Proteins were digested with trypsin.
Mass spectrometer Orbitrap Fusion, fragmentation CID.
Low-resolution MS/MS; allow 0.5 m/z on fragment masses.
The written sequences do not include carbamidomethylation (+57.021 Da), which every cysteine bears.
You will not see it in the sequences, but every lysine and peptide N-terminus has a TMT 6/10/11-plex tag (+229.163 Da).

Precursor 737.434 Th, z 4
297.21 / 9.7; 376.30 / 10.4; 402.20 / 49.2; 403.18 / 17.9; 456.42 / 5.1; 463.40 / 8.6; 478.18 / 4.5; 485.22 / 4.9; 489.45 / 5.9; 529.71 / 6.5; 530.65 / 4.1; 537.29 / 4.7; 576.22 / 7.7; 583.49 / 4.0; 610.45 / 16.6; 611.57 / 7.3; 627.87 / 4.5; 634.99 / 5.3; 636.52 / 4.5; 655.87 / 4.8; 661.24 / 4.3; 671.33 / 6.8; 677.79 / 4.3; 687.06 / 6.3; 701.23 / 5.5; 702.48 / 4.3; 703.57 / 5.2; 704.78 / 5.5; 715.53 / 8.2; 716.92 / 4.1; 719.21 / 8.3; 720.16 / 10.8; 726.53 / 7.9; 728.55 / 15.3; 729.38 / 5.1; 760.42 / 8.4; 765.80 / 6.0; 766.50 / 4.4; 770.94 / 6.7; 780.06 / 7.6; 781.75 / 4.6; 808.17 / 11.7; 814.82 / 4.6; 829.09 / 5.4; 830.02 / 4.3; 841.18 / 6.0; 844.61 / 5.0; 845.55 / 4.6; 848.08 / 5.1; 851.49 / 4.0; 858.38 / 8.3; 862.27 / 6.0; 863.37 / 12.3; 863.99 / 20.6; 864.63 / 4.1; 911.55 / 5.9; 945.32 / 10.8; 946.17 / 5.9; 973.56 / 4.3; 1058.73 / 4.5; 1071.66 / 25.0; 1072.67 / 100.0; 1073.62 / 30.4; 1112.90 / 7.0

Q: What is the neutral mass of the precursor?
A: That works out to 2945.707 Da: (m/z − 1.00728) × 4.

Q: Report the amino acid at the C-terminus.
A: Lysine (K).

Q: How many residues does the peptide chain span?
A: 21 residues long.

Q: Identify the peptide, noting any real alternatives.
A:
  IIVENLFYPVTLDVLHQIFSK, near certain

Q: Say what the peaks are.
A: 376.30 = y1; 456.42 = b2; 463.40 = y2; 610.45 = y3; 611.57 = y3 13C; 760.42 = b11++; 851.49 = y5; 863.99 = y13++; 911.55 = b6; 945.32 = y14++; 1058.73 = b7; 1112.90 = b17++

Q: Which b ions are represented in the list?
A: b2, b6, b7, b11 and b17.

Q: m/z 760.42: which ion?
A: For m/z 760.42, the assignment is b11++: the first 11 residues (IIVENLFYPVT), charge 2+.

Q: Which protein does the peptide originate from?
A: Polypyrimidine tract-binding protein 1 (PTBP1, P26599), residues 186 to 206.

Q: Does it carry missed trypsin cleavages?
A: Zero missed sites.